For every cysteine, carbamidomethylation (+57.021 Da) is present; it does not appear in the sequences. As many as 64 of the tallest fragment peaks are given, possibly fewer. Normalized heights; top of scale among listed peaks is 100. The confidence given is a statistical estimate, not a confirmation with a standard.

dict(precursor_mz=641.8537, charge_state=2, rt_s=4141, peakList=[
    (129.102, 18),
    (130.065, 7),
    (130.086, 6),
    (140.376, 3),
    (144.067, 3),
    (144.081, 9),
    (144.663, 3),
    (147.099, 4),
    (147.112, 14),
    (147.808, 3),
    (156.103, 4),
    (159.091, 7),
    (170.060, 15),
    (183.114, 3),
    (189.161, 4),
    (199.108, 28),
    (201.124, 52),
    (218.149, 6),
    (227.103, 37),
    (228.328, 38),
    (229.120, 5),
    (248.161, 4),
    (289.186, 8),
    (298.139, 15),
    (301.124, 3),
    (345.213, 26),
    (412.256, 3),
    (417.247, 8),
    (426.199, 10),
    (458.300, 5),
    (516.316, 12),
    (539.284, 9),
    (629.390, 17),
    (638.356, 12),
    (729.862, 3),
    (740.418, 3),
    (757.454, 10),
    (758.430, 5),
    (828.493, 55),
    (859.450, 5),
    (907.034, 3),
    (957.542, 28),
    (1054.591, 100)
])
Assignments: y10 = 1054.591, y8 = 828.493, a2 = 201.124, int PE = 227.103, int PE-28 = 199.108, y9 = 957.542, y1-18 = 129.102, y6 = 629.390, int PEA = 298.139, y1 = 147.112, y5 = 516.316, y7 = 757.454, int PEAQ = 426.199, int PEAQL = 539.284, y4 = 417.247, y3 = 289.186, y1-17 = 130.086, y2 = 218.149, b2 = 229.120, y7-17 = 740.418, int AQLV = 412.256
Sequence: DIPEAQLVQAAK
Probability: 0.99
Competing matches: none found
Mods: none
Intensity explained: 72%
Cleavages seen: 10 of 11
Organism: Kingella kingae
Order taken from the database: D1-I2

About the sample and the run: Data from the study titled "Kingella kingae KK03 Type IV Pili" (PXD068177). The sample derives from Kingella kingae PYKK081. Cleavage enzyme: trypsin. The instrument in this experiment was Orbitrap Exploris 480.